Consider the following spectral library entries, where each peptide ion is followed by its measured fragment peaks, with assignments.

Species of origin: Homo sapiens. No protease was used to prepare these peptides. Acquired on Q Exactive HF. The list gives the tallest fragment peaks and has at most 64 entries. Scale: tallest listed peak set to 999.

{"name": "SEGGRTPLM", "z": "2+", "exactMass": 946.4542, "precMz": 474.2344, "data": [[70.066,132,"Imm-P"],[83.101,43],[83.669,38],[83.675,66],[83.681,223],[83.688,67],[84.045,35,"Imm-E-H2O"],[86.097,156,"Imm-L/I"],[102.056,97,"Imm-E"],[104.054,77,"Imm-M"],[119.664,37],[126.056,111],[130.726,40],[130.738,74],[130.749,180],[130.755,101],[130.763,104],[130.801,38],[133.032,80],[137.370,39],[150.059,398,"y1"],[154.050,167],[171.077,205],[173.093,40],[188.182,37],[188.250,33],[189.088,999,"a2"],[199.072,42,"b2-H2O"],[201.088,74],[210.210,70],[210.220,54],[211.144,50,"int. PL"],[217.083,552,"b2"],[235.130,38],[241.082,39],[253.830,41],[259.093,58],[276.648,40],[301.693,40],[303.676,42],[327.593,37],[328.226,67],[332.154,38],[334.161,61,"b7-H2O²⁺"],[343.167,54,"b7²⁺"],[360.196,79,"y3"],[376.708,51],[390.706,41,"b8-H2O²⁺"],[399.708,46,"b8²⁺"],[441.256,67],[486.280,53],[487.227,79,"b5"],[489.256,169],[493.471,46],[522.998,84],[554.341,59],[582.336,101],[606.097,51],[617.345,49,"y5"],[731.389,878,"y7"],[746.789,68],[770.415,440,"a8"],[798.408,117,"b8"],[802.949,67]]}
Posterior probability: 0.99

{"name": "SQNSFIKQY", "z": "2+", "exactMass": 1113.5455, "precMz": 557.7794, "data": [[83.692,66],[83.702,168],[83.710,63],[84.081,499,"Imm-K-NH3"],[86.097,474,"Imm-L/I"],[87.056,69,"Imm-N"],[88.076,120],[100.113,84],[102.055,101],[105.066,753],[110.072,160],[117.103,155],[120.081,427,"Imm-F"],[129.103,999],[130.778,115],[130.788,243],[130.800,96],[136.076,500,"Imm-Y"],[143.118,53],[165.055,253],[167.082,214],[181.061,245],[182.082,385,"y1"],[186.124,50],[198.088,53,"b2-H2O"],[199.072,141,"b2-NH3"],[201.135,221],[202.082,61],[209.104,65],[209.114,66],[211.108,75],[216.098,688,"b2"],[219.150,74],[228.135,181],[235.108,48],[240.135,68],[242.186,108],[244.130,72],[249.161,49],[292.130,243,"y2-H2O"],[293.113,222,"y2-NH3"],[294.181,59],[310.141,123,"y2"],[330.141,83,"b3"],[331.165,68],[349.152,238,"int. NSF"],[438.236,351,"y3"],[462.235,92,"int. NSFI"],[523.174,103],[540.336,57],[546.229,106,"b5-H2O"],[551.321,80,"y4"],[604.349,85],[699.384,62],[700.378,75],[718.387,162],[785.418,65,"y6"],[829.095,66],[830.691,59],[882.437,124,"y7-NH3"],[885.440,91],[886.453,407],[899.457,326,"y7"],[933.483,66,"b8"]]}
Posterior probability: 0.99